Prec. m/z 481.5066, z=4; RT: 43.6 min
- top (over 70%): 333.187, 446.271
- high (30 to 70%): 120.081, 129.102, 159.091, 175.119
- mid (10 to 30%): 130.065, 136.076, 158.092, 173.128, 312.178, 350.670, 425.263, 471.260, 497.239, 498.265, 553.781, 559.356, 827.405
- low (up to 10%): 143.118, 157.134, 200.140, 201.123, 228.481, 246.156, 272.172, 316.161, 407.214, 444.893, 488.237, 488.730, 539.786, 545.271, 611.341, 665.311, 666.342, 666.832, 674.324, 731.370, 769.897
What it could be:
#1 HGANKENLELNGSILSAR, probability 90%
Error: +0.2 ppm | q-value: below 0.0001 | Protein match: Isoform 3 of Protein regulator of cytokinesis 1 (PRC1, O43663-3) | Residues: 501-518 | Taxon: Homo sapiens | Measured neutral mass: 1921.997 Da | Residues whose order the peaks leave open: H1-E9, N11-S13
Ion assignments: 158.092: y1-NH3, 173.128: int. SI-CO, 175.119: y1, 201.123: int. SI, 246.156: y2, 316.161: y3-NH3, 333.187: y3, 446.271: y4, 488.237: b9-H2O 2+, 488.730: b9-NH3 2+, 497.239: b9 2+, 545.271: b10-NH3 2+, 553.781: b10 2+, 559.356: y5, 674.324: b13-NH3 2+

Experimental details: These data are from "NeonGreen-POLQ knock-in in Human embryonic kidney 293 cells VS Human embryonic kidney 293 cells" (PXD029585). The sample was sourced from Homo sapiens. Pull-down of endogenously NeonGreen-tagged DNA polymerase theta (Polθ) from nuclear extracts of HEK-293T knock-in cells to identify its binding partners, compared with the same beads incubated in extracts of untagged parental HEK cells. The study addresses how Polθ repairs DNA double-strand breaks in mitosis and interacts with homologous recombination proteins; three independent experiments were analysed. The sample: strain: HEK-293T; material: nuclear extract; extract: mNeonGreen-Trap immunoprecipitation. Enzyme used for proteolysis: trypsin. For these measurements the instrument was Orbitrap Exploris 480 and fragmentation was done by HCD.